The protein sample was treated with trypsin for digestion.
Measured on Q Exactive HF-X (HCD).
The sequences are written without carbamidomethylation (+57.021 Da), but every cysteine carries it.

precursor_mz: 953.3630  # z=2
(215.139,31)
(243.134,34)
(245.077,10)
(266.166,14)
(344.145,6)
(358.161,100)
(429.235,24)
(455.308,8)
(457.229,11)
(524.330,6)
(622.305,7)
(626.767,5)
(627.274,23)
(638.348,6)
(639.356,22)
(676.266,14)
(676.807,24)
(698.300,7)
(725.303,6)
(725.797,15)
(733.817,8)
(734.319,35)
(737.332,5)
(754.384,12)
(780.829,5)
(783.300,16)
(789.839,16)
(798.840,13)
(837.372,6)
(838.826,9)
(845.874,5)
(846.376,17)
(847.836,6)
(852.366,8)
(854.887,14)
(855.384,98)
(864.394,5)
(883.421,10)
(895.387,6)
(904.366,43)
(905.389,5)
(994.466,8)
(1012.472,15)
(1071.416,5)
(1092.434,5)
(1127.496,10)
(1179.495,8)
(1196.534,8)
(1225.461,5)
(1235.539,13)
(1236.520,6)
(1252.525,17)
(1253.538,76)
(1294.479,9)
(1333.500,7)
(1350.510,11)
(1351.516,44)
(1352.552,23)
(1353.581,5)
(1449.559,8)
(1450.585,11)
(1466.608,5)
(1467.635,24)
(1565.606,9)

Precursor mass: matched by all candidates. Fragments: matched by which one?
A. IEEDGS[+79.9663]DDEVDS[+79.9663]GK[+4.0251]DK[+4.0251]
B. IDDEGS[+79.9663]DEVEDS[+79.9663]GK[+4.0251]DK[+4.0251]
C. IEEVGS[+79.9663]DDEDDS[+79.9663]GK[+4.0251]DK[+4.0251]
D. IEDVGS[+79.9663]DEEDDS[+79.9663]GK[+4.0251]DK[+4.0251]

(D)
The b and y ion matches total 5 for A, 5 for B, 6 for C and 9 for D.

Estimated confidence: secure, 99%
Fragment ions: b3+ at 358.161 | y12-H3PO4+ at 1351.516 | prec-H3PO4++ at 904.366 | b2+ at 243.134 | a2+ at 215.139 | a4+ at 429.235 | y6-H3PO4+ at 639.356 | y9-H3PO4+ at 1012.472 | y13-H3PO4++ at 725.797 | y12-H3PO4++ at 676.266 | y2+ at 266.166 | y7-H3PO4+ at 754.384 | b4+ at 457.229 | y13-H3PO4+ at 1450.585 | int ED at 245.077 | y10-H3PO4+ at 1127.496 | y8-H3PO4+ at 883.421 | y14-H3PO4+ at 1565.606 | y7+ at 852.366 | y4+ at 455.308 | b7-H3PO4+ at 698.300 | y5+ at 622.305 | y15-H3PO4++ at 847.836 | y5-H3PO4+ at 524.330 | int EDV at 344.145 | y9-H2O+ at 1092.434 | b10-H3PO4+ at 1071.416 | y6+ at 737.332 | y10+ at 1225.461